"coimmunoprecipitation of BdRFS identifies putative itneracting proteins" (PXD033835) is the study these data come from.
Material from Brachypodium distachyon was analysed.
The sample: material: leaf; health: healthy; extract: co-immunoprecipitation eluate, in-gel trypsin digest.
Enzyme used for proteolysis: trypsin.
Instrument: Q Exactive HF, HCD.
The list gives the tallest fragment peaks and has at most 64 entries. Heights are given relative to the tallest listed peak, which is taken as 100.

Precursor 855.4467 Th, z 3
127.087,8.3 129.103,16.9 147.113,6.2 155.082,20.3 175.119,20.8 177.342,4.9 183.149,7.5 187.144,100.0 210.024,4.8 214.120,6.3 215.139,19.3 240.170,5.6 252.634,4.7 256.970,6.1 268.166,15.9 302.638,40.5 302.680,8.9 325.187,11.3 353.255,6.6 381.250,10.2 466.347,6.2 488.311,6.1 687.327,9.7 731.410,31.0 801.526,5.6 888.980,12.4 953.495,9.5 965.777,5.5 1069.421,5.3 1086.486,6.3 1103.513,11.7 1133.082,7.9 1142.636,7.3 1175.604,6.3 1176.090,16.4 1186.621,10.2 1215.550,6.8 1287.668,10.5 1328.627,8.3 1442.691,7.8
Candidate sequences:
  TISDNKELSDYRPEDISLSLLR [90%]
Protein: Pantothenate kinase 2 (LOC100839438, I1IS70); Protein's organism: Brachypodium distachyon; Observed mass: 2563.318 Da; Residues whose order the peaks leave open: T1-I2, S3-K6, L8-D10, Y11-R12, P13-D15, I16-L18, S19-L21
Fragment matches: 175.119 y1, 187.144 a2, 215.139 b2, 488.311 y4, 731.410 y12^2, 801.526 y7, 888.980 y15^2, 953.495 y16^2, 1086.486 b10-NH3, 1103.513 b10, 1142.636 y10, 1175.604 y20^2, 1186.621 b21-H2O^2